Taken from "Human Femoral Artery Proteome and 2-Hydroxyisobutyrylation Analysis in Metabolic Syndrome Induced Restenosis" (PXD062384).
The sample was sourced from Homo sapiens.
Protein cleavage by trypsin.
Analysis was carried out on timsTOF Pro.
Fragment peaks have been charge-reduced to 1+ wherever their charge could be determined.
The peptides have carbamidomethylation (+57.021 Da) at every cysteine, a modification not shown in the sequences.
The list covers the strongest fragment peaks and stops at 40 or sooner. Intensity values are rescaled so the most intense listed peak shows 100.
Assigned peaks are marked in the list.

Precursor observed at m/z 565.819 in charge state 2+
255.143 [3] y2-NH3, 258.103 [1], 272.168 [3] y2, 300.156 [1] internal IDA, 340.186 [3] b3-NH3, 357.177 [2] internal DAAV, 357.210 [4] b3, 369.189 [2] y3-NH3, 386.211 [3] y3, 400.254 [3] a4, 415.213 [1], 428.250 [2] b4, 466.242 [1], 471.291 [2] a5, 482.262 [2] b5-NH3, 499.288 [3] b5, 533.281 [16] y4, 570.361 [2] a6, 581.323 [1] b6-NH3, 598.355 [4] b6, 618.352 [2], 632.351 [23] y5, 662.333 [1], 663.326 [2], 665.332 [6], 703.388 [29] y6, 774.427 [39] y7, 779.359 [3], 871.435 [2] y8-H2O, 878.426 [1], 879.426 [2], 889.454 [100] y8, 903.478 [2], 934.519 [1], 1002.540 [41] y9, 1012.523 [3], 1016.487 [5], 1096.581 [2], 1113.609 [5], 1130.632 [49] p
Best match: KIDAAVFNPR - almost certain, 99%
Chemical formula: C51H83N15O14; Monoisotopic mass: 1129.6244 Da; Bond coverage: 8 of 9; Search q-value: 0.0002; Precursor neutral mass: 1129.623 Da